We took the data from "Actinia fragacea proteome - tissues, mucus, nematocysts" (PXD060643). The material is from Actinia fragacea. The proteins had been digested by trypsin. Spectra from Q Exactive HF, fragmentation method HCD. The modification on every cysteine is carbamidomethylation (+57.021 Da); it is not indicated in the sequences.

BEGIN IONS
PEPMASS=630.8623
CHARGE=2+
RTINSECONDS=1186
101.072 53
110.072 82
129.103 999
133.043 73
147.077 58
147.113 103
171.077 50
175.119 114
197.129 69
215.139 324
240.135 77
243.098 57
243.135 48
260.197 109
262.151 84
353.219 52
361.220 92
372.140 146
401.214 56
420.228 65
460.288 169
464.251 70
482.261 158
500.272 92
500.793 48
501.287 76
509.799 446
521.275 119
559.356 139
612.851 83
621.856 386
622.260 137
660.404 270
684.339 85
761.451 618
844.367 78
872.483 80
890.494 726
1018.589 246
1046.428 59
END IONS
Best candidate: EIKETTVVVSR
Estimated probability: 99%
Not ruled out: none found
Modifications: none
Molecular formula: C54H97N15O19
Explained intensity: 61%
Backbone bonds with an ion: 9 of 10
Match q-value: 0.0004
Observed mass: 1259.710 Da
Annotated peaks:
| m/z | ion |
|---|---|
| 175.119 | y1 |
| 215.139 | a2 |
| 243.135 | b2 |
| 262.151 | y2 |
| 353.219 | b3-18 |
| 361.220 | y3 |
| 460.288 | y4 |
| 482.261 | b4-18 |
| 500.272 | b4 |
| 500.793 | y9-18^2 |
| 501.287 | y9-17^2 |
| 509.799 | y9^2 |
| 559.356 | y5 |
| 621.856 | p-18^2 |
| 660.404 | y6 |
| 761.451 | y7 |
| 872.483 | y8-18 |
| 890.494 | y8 |
| 1018.589 | y9 |